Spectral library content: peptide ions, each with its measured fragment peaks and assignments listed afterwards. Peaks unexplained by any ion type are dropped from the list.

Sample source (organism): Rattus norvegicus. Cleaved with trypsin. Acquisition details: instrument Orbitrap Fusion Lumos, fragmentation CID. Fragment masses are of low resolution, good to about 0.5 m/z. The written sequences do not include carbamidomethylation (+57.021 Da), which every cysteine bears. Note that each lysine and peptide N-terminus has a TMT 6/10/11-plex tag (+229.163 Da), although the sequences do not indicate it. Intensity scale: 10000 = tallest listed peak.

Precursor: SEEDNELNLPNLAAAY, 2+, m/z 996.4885
```
719.41:4287 y7
720.35:159 y7 M+1
832.46:1361 y8
933.42:592 b6
946.51:1006 y9
947.57:139 y9 M+1
1046.57:1327 b7
1059.63:400 y10
1160.54:1870 b8
1161.35:166 b8 M+1
1255.65:433 b9-H2O
1273.68:10000 b9
1274.87:394 b9 M+1
1484.78:165 b11
1597.84:572 b12
1668.90:330 b13
```
Estimated confidence: confident